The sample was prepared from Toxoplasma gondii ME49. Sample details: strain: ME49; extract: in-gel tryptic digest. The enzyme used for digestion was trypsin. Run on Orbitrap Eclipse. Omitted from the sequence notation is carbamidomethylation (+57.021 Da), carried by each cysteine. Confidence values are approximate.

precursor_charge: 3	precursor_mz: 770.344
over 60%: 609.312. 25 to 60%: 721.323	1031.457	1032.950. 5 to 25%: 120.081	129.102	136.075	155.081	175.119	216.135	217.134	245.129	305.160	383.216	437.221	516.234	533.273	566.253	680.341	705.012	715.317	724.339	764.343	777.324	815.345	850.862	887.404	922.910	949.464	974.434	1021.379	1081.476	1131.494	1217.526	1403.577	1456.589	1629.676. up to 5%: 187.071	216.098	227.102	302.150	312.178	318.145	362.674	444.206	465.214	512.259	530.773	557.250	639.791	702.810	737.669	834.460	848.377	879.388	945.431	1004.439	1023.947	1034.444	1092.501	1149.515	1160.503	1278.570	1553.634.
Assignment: FPGYSKPEGEGEGSYDPEAHR 0.99
Mods: none | Intensity explained: 83% | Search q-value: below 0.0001 | Species: Toxoplasma gondii | Residues the ladder does not order: P7-E8, G9-E10
Explained peaks: 175.119 -> y1, 312.178 -> y2, 383.216 -> y3, 512.259 -> y4, 609.312 -> y5, 305.160 -> y5++, 724.339 -> y6, 362.674 -> y6++, 887.404 -> y7, 444.206 -> y7++, 974.434 -> y8, 1031.457 -> y9, 516.234 -> y9++, 1160.503 -> y10, 1217.526 -> y11, 1403.577 -> y13, 1629.676 -> y15, 815.345 -> y15++, 879.388 -> y16++, 922.910 -> y17++, 1004.439 -> y18++, 1032.950 -> y19++, 1081.476 -> y20++, 721.323 -> y20+++, 245.129 -> b2, 302.150 -> b3, 465.214 -> b4, 680.341 -> b6, 1092.501 -> b10, 1149.515 -> b11, 1278.570 -> b12, 639.791 -> b12++, 850.862 -> b16++, 1023.947 -> y19-H2O++, 702.810 -> b14-H2O++, 217.134 -> a2, 437.221 -> a4, 764.343 -> parent-H2O+++, 155.081 -> int PG, 187.071 -> int EG, 216.135 -> int SK, 227.102 -> int PE, 318.145 -> int PGY, 533.273 -> int PGYSK, 120.081 -> imm F, 136.075 -> imm Y